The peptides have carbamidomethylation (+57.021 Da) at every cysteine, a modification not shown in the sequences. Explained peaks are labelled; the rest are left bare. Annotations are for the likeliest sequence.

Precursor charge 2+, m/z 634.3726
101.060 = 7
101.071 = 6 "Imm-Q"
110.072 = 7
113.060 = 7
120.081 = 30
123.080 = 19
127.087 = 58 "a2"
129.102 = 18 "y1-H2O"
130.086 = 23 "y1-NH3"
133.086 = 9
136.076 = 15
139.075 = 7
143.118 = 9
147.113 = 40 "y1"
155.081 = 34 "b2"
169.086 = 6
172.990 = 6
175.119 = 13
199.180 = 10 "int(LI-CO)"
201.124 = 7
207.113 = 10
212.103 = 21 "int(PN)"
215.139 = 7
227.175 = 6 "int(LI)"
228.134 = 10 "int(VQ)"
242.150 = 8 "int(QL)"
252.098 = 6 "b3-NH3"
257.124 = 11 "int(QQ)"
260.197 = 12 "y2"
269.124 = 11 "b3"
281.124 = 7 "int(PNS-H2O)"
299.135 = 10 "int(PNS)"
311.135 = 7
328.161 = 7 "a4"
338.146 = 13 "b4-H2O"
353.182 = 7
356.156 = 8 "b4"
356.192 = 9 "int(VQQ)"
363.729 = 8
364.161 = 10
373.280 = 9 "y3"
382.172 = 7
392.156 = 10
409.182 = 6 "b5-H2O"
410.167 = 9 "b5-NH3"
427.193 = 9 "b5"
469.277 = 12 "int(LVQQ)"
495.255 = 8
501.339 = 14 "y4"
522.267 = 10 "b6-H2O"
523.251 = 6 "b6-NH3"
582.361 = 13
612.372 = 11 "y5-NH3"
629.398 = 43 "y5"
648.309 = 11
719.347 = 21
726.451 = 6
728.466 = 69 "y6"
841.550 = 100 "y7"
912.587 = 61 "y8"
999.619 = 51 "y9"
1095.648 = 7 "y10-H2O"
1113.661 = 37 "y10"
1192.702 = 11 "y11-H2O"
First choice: GPNSALVQQLIK, 0.99
Modified residues: none; Calculated monoisotopic mass: 1266.7296 Da; Intensity explained: 75%; Bonds covered: 10 of 11; Taxon: Homo sapiens; Precursor neutral mass: 1266.731 Da

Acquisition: Sampled organism(s): Homo sapiens. Sample conditions: strain: U2OS; material: cell lysate pull-down (bound fraction); extract: nanotrap immunoprecipitation. Enzyme used for proteolysis: trypsin. Acquired on Q Exactive HF. Charge deconvolution was applied to those fragments whose charge was readable.